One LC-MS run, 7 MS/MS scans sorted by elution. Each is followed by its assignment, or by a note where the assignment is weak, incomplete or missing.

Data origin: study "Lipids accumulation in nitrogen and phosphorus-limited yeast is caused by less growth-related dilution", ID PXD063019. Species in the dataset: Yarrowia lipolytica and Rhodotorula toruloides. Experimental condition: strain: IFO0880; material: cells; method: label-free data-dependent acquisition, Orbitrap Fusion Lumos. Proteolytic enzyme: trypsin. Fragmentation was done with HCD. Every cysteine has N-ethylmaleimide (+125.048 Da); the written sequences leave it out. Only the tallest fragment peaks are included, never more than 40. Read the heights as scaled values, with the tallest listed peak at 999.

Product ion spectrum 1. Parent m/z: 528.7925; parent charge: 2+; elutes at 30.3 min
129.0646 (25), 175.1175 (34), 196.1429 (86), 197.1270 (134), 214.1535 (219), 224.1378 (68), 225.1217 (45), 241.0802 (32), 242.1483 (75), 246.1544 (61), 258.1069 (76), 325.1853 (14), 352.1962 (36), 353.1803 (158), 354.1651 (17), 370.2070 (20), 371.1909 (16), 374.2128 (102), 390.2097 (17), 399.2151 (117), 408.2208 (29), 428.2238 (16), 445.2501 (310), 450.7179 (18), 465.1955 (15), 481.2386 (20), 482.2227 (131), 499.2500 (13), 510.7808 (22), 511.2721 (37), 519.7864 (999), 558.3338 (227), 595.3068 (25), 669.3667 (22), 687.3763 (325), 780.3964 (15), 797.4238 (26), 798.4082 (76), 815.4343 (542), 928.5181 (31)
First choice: QIQELAQAR
Certainty: 99%
Not ruled out: nothing close
Molecular formula: C44H77N15O15 | Monoisotopic mass: 1055.5724 Da | Share of listed intensity explained: 90% | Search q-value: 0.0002 | Order not shown by the fragments: none
Annotated peaks: {"175.1175": "y(1)", "214.1535": "a(2)", "224.1378": "b(2)-H2O", "225.1217": "b(2)-NH3", "242.1483": "b(2)", "246.1544": "y(2)", "258.1069": "internal QE", "352.1962": "b(3)-H2O", "353.1803": "b(3)-NH3", "370.2070": "b(3)", "371.1909": "internal IQE", "374.2128": "y(3)", "399.2151": "y(7)-H2O²⁺", "408.2208": "y(7)²⁺", "428.2238": "y(4)-NH3", "445.2501": "y(4)", "481.2386": "b(4)-H2O", "482.2227": "b(4)-NH3", "499.2500": "b(4)", "519.7864": "precursor-H2O²⁺", "558.3338": "y(5)", "595.3068": "b(5)-NH3", "669.3667": "y(6)-H2O", "687.3763": "y(6)", "797.4238": "y(7)-H2O", "798.4082": "y(7)-NH3", "815.4343": "y(7)", "928.5181": "y(8)"}

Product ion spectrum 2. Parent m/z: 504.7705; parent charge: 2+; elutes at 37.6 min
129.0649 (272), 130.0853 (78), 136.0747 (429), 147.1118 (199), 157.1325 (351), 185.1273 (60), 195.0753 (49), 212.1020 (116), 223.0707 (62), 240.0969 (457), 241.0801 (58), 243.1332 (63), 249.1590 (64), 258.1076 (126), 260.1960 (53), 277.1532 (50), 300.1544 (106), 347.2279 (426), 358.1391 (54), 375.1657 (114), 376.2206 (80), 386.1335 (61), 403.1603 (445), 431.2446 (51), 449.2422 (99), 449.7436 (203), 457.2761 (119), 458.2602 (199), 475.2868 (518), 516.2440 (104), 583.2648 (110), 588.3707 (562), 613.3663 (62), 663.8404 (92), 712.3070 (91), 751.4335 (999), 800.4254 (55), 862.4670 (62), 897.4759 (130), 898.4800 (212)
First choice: EQYLQSIK
Certainty: 99%
Not ruled out: nothing close
Molecular formula: C45H73N11O15 | Monoisotopic mass: 1007.5288 Da | Share of listed intensity explained: 68% | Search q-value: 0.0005 | Order not shown by the fragments: E1-Q2
Annotated peaks: {"130.0853": "y(1)-NH3", "136.0747": "imm. Y", "147.1118": "y(1)", "240.0969": "b(2)-H2O", "241.0801": "b(2)-NH3", "249.1590": "internal YL-CO", "258.1076": "b(2)", "260.1960": "y(2)", "277.1532": "internal YL", "347.2279": "y(3)", "376.2206": "y(6)²⁺", "403.1603": "b(3)-H2O", "431.2446": "y(7)-H2O²⁺", "457.2761": "y(4)-H2O", "458.2602": "y(4)-NH3", "475.2868": "y(4)", "516.2440": "b(4)-H2O", "588.3707": "y(5)", "751.4335": "y(6)", "862.4670": "y(7)-NH3"}

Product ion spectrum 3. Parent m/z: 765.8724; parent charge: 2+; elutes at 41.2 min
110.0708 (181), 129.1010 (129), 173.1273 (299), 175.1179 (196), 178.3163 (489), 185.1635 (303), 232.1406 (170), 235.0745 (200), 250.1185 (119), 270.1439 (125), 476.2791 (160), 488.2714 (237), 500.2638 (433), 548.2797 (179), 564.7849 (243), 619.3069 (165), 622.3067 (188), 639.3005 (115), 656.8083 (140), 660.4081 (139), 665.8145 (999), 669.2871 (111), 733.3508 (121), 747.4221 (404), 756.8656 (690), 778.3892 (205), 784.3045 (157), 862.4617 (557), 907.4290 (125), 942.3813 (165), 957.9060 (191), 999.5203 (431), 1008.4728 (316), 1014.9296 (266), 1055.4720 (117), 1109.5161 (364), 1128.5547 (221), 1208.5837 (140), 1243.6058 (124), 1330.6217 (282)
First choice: SLSDEHDSALSTLR
Certainty: 99%
Not ruled out: nothing close
Molecular formula: C62H103N19O26 | Monoisotopic mass: 1529.7322 Da | Share of listed intensity explained: 62% | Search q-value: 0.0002 | Order not shown by the fragments: S1-L2, S11-L13
Annotated peaks: {"110.0708": "imm. H", "173.1273": "a(2)", "175.1179": "y(1)", "270.1439": "b(3)-H2O", "476.2791": "y(4)", "500.2638": "y(9)²⁺", "564.7849": "y(10)²⁺", "622.3067": "y(11)²⁺", "656.8083": "y(12)-H2O²⁺", "660.4081": "y(6)", "665.8145": "y(12)²⁺", "669.2871": "b(6)", "747.4221": "y(7)", "756.8656": "precursor-H2O²⁺", "784.3045": "b(7)", "862.4617": "y(8)", "942.3813": "b(9)", "999.5203": "y(9)", "1055.4720": "b(10)", "1128.5547": "y(10)", "1243.6058": "y(11)", "1330.6217": "y(12)"}

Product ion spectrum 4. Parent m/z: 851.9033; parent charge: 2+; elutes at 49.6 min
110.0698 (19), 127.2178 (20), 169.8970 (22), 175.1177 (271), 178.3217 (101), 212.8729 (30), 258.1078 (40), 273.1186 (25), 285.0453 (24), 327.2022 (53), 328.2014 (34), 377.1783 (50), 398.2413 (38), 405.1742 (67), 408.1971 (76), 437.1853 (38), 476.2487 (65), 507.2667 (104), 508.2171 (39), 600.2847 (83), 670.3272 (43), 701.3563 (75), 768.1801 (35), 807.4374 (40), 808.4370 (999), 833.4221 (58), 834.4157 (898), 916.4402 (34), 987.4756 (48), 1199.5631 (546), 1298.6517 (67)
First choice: AEGFVPDASQPGIGSDR
Certainty: 99%
Not ruled out: nothing close
Molecular formula: C72H111N21O27 | Monoisotopic mass: 1701.7958 Da | Share of listed intensity explained: 32% | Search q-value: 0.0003 | Order not shown by the fragments: A1-G3, P6-D7, S9-Q10, P11-G14, S15-D16
Annotated peaks: {"175.1177": "y(1)", "258.1078": "b(3)", "273.1186": "y(2)-NH3", "377.1783": "y(3)", "405.1742": "b(4)", "600.2847": "y(12)²⁺", "701.3563": "y(7)", "916.4402": "y(9)", "987.4756": "y(10)", "1199.5631": "y(12)", "1298.6517": "y(13)"}

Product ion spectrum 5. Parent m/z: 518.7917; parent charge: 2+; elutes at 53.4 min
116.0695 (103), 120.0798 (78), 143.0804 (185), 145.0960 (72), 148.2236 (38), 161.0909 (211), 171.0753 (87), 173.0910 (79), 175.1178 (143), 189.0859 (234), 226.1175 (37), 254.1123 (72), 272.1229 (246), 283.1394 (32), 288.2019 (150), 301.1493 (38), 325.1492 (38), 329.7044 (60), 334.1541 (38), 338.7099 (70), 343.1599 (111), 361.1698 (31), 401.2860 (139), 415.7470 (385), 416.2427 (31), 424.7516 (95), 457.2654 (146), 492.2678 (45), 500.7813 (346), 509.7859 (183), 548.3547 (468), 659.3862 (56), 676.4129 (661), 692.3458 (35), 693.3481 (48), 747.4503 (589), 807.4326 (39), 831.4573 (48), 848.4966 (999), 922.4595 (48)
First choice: STTAQFLLR
Certainty: 99%
Not ruled out: nothing close
Molecular formula: C46H77N13O14 | Monoisotopic mass: 1035.5713 Da | Share of listed intensity explained: 80% | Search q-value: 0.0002 | Order not shown by the fragments: S1-T2
Annotated peaks: {"120.0798": "imm. F", "145.0960": "internal TA-CO", "161.0909": "a(2)", "171.0753": "b(2)-H2O", "173.0910": "internal TA", "175.1178": "y(1)", "189.0859": "b(2)", "272.1229": "b(3)-H2O", "283.1394": "internal TAQ-H2O", "288.2019": "y(2)", "301.1493": "internal TAQ", "338.7099": "y(5)²⁺", "343.1599": "b(4)-H2O", "361.1698": "b(4)", "401.2860": "y(3)", "415.7470": "y(7)-H2O²⁺", "416.2427": "y(7)-NH3²⁺", "424.7516": "y(7)²⁺", "509.7859": "precursor-H2O²⁺", "548.3547": "y(4)", "659.3862": "y(5)-NH3", "676.4129": "y(5)", "747.4503": "y(6)", "848.4966": "y(7)"}

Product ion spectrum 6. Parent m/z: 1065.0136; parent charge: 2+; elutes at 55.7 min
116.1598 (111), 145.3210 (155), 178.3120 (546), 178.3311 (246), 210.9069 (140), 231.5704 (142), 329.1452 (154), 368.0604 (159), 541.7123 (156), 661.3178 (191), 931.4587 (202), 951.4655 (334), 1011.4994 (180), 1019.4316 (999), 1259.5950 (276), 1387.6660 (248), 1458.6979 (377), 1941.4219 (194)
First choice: ESAAALQAQEQAAQAEAQWK
Certainty: 90%
Not ruled out: nothing close
Molecular formula: C90H141N27O33 | Monoisotopic mass: 2128.0185 Da | Share of listed intensity explained: 30% | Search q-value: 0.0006 | Order not shown by the fragments: E1-Q7, E10-A12, A13-A15, E16-K20
Annotated peaks: {"329.1452": "internal AQE", "661.3178": "y(5)", "931.4587": "y(8)", "1259.5950": "y(11)", "1387.6660": "y(12)", "1458.6979": "y(13)"}

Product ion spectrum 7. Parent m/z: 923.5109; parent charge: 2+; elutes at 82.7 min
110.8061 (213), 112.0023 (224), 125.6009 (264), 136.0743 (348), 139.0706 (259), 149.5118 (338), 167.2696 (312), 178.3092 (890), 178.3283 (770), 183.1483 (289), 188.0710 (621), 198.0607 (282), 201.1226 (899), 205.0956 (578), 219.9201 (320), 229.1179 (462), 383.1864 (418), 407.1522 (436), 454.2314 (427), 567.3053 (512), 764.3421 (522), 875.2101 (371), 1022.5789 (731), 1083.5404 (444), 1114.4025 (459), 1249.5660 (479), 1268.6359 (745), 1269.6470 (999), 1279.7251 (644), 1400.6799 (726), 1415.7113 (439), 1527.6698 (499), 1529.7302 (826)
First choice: [-17.0265]-QLSAAISGLPLHTGLQTR
Certainty: 60%
Not ruled out: nothing close
Annotated peaks: {"383.1864": "b(4)", "454.2314": "b(5)", "567.3053": "b(6)", "1022.5789": "y(9)", "1279.7251": "y(12)"}